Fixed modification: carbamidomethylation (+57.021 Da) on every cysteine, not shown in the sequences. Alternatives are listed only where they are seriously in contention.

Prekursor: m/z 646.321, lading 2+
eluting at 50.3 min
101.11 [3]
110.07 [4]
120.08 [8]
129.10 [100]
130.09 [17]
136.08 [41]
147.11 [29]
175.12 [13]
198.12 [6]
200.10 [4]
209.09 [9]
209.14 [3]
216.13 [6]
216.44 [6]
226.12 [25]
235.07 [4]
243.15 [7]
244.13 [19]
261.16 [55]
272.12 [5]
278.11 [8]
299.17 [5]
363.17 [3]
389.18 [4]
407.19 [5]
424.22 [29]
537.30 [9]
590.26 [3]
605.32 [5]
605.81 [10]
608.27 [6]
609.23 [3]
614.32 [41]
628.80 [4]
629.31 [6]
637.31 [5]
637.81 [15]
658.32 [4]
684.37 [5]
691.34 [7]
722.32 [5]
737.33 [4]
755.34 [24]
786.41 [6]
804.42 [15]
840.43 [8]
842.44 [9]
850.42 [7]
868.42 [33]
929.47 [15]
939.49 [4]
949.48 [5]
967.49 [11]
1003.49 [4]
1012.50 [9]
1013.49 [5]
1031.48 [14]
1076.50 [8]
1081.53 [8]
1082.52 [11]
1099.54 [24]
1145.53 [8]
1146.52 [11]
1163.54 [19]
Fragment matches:
147.11 → y(1)+ +K
261.16 → y(2)+ +N
424.22 → y(3)+ +Y
537.30 → y(4)+ +L
684.37 → y(5)+ +F
842.44 → y(7)+ +GT
929.47 → y(8)+ +S
1076.50 → y(9)+ +M[Oxidation]
1163.54 → y(10)+ +S
216.13 → b(2)+ +KS
363.17 → b(3)+ +M[Oxidation]
608.27 → b(6)+ +SGT
755.34 → b(7)+ +F
868.42 → b(8)+ +L
1031.48 → b(9)+ +Y
1145.53 → b(10)+ +N
129.10 → y(1)-H2O+
130.09 → y(1)-NH3+
243.15 → y(2)-H2O+
244.13 → y(2)-NH3+
407.19 → y(3)-NH3+
1012.50 → y(9)-CH4SO+
1099.54 → y(10)-CH4SO+
1146.52 → y(10)-NH3+
198.12 → b(2)-H2O+
299.17 → b(3)-CH4SO+
590.26 → b(6)-H2O+
691.34 → b(7)-CH4SO+
737.33 → b(7)-H2O+
804.42 → b(8)-CH4SO+
850.42 → b(8)-H2O+
967.49 → b(9)-CH4SO+
1081.53 → b(10)-CH4SO+
101.11 → a(1)+
840.43 → a(8)+
1003.49 → a(9)+
614.32 → p-CH4SO++
637.31 → p-H2O++
637.81 → p-NH3++
235.07 → int. SM[Oxidation]
278.11 → int. YN
120.08 → imm(F)
136.08 → imm(Y)
Best match: KSM[Oxidation]SGTFLYNK (prob. 0.99)
Molecular formula: C57H90N14O18S
Calculated monoisotopic mass: 1290.6278 Da
Bonds covered: 9 of 10
Neutral mass: 1290.627 Da
Stretches of unproven order: G5-T6

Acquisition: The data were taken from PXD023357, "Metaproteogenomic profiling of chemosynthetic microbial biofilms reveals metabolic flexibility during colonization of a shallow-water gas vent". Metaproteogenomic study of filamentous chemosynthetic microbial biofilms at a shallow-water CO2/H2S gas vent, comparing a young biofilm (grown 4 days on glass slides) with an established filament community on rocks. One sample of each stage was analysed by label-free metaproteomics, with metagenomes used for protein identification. Proteins were digested with trypsin.